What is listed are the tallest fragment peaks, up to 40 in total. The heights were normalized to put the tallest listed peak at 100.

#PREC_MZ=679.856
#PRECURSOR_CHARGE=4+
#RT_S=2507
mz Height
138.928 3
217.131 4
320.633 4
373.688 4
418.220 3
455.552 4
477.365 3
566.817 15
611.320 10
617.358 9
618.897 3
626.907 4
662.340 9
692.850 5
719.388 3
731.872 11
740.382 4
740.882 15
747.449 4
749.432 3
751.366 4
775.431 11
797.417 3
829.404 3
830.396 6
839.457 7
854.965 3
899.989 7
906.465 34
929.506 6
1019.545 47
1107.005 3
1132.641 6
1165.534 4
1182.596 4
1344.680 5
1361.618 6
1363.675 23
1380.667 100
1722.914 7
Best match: FNRPFLMIIVPTDTQNIFFM(cam)SK (confidence 25%) or FNRPFLMIIVPTD(cam)TQNIFFMSK (confidence 10%) or other (confidence 65%)
Too few site-determining ions to place the modification firmly.
Measured neutral mass: 2715.395 Da
What each peak is for the leading candidate: 418.220 [b(3)+], 662.340 [b(5)+], 775.431 [b(6)+], 906.465 [b(7)+], 1019.545 [b(8)+], 1132.641 [b(9)+], 566.817 [b(9)++]

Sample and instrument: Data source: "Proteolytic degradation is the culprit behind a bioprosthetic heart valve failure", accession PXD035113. The sample derives from Homo sapiens. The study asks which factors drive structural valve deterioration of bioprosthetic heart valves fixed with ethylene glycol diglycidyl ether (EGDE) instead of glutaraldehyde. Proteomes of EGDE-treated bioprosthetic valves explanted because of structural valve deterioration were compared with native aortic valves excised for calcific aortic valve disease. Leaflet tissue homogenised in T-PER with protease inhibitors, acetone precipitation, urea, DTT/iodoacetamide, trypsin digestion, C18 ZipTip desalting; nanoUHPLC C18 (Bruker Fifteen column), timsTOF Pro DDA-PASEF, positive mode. Peptides were produced with trypsin as the protease.